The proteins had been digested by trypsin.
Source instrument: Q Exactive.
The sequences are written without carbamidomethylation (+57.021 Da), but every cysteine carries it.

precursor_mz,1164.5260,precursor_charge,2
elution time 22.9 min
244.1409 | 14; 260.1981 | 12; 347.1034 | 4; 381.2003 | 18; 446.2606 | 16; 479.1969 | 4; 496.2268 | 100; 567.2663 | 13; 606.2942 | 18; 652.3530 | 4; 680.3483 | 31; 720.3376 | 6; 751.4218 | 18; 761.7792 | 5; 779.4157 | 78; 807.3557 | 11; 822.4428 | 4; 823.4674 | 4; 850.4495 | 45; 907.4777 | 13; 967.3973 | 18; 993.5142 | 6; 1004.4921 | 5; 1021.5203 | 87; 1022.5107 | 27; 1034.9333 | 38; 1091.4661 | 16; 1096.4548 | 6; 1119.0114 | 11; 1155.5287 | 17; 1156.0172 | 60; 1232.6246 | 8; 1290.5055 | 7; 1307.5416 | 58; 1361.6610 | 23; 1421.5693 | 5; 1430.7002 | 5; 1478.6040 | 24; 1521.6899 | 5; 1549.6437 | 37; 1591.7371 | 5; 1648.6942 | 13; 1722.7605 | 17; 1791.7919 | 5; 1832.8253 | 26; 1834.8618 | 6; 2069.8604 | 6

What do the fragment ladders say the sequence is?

Precursor neutral mass is 2327.037 Da (m/z 1164.5260, charge state 2+).

Start at 19.018 (water plus a proton) and follow the y series from the C-terminus:
y2 260.1981: +241.1803 = a gap, perhaps K + L/I
y 446.2606: +186.0625 = a gap, perhaps W, or A + D, or E + G
y 606.2942: +160.0336 = C(+57.02)
y 720.3376: +114.0434 = N
y 967.3973: +247.0597 = a gap, perhaps C(+57.02) + S
y 1096.4548: +129.0575 = E
y 1307.5416: +211.0868 = a gap, perhaps N + P
y 1421.5693: +114.0277 = N
y 1478.6040: +57.0347 = G
y 1549.6437: +71.0397 = A
y 1648.6942: +99.0505 = V
y 1832.8253: +184.1311 = a gap, perhaps A + L/I
From the end of the y ladder to the whole peptide (MH+): 495.22 = a gap, left open

Here is the b series, read from the N-terminus and starting from a proton (1.007):
b2 244.1409: +243.1336 = a gap, perhaps D + K, or R + S
b3 381.2003: +137.0594 = H
b4 496.2268: +115.0265 = D
b5 567.2663: +71.0395 = A
b6 680.3483: +113.0820 = L/I
b7 779.4157: +99.0674 = V
b8 850.4495: +71.0338 = A
b9 907.4777: +57.0282 = G
b10 1021.5203: +114.0426 = N
b12 1232.6246: +211.1043 = a gap, perhaps N + P
b13 1361.6610: +129.0364 = E
b14 1521.6899: +160.0289 = C(+57.02)
b16 1722.7605: +201.0706 = a gap, perhaps N + S

From b 1521.6899, y 720.3376 and the neutral mass: 87.02 = S

Reading, N- to C-terminus: [243.1336]HDALVAGN[211.1043]ECSNC[186.0625][241.1803] (unresolved stretches are given as masses). Leu and Ile weigh the same, so both are written L.

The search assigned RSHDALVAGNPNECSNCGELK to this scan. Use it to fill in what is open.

Gap 243.1336 -> RS (243.133)
Gap 211.1043 -> PN (211.096)
Gap 186.0625 -> GE (186.064)
Gap 241.1803 -> LK (241.179)
The whole peptide comes to 2327.038 Da, against 2327.037 measured.

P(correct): 98%
Marked peaks:
244.1409: b2
260.1981: y2
347.1034: internal CGE
381.2003: b3
446.2606: y4
479.1969: b4-NH3
496.2268: b4
567.2663: b5
606.2942: y5
652.3530: a6
680.3483: b6
720.3376: y6
751.4218: a7
779.4157: b7
850.4495: b8
907.4777: b9
967.3973: y8
1004.4921: b10-NH3
1021.5203: b10
1034.9333: b19++
1091.4661: b20++
1096.4548: y9
1155.5287: precursor-H2O++
1156.0172: precursor-NH3++
1232.6246: b12
1290.5055: y11-NH3
1307.5416: y11
1361.6610: b13
1421.5693: y12
1478.6040: y13
1521.6899: b14
1549.6437: y14
1648.6942: y15
1722.7605: b16
1832.8253: y17